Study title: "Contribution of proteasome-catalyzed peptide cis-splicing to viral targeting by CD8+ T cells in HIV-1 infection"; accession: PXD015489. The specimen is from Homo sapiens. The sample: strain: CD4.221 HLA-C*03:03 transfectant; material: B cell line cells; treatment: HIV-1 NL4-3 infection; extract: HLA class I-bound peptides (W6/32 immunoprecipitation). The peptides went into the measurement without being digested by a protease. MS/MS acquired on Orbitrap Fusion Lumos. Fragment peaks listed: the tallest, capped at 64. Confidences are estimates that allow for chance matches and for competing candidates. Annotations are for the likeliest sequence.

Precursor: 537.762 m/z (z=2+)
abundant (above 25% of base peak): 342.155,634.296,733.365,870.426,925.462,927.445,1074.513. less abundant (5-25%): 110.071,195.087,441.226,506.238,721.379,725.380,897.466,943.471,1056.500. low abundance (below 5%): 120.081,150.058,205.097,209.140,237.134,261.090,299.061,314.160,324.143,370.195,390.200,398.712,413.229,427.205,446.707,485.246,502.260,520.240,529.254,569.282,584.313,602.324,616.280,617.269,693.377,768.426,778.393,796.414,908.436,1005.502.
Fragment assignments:
  150.06 y1
  506.24 y4
  634.30 y5
  733.37 y6
  870.43 y7
  927.45 y8
  205.10 b2
  342.16 b3
  441.23 b4
  569.28 b5
  725.38 b6
  796.41 b7
  398.71 b7(2+)
  925.46 b8
  261.09 y2-H2O
  616.28 y5-H2O
  617.27 y5-NH3
  427.21 y7-NH3(2+)
  324.14 b3-H2O
  390.20 b7-NH3(2+)
  908.44 b8-NH3
  314.16 a3
  413.23 a4
  768.43 a7
  897.47 a8
  1074.51 parent
  195.09 internal GH
  209.14 internal HV-CO
  237.13 internal HV
  485.25 internal QRAE
  110.07 immonium H
  120.08 immonium F
Putative peptide: FGHVQRAEM (secure)
Mods: none; Calculated monoisotopic mass: 1073.5076 Da; Explained intensity: 89%; Backbone bonds with an ion: 8 of 8; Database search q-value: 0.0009; Protein: Oxygen-dependent coproporphyrinogen-III oxidase, mitochondrial (CPOX, P36551); Protein positions: 93-101; Residues whose order the peaks leave open: none